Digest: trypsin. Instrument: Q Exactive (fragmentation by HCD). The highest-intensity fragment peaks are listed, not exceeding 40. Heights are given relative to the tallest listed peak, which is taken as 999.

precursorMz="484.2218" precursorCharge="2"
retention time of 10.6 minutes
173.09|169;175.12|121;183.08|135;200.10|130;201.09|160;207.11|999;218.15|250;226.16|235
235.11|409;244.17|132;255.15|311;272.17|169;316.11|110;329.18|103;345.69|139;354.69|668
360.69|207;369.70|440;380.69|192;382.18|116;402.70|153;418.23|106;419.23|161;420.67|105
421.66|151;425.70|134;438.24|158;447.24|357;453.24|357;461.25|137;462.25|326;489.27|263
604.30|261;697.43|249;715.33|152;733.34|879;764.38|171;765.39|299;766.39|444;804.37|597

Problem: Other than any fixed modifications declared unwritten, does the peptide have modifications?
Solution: Negative.

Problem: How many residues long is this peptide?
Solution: Peptide length = 9 residues.

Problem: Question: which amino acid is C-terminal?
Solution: K, that is, lysine.

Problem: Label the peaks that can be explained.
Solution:
218.15: y2
418.23: y4
489.27: y5
604.30: y6
733.34: y7
804.37: y8
235.11: b2
329.18: y3-H2O
715.33: y7-H2O
207.11: a2
316.11: AED internal

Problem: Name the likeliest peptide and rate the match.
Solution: YAEDAAEAK - secure

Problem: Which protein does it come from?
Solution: Serine/arginine-rich SC35-like splicing factor SCL28 isoform X1 (LOC104239339, A0A1U7XZ56, Nicotiana sylvestris), residues 85 to 93; the same sequence is also encoded elsewhere (other genes: 1).

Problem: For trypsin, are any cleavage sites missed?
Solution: None.

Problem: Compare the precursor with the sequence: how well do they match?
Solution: The calculated m/z comes out at 484.2220, for an error of -0.4 ppm.

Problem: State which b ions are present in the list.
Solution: b2.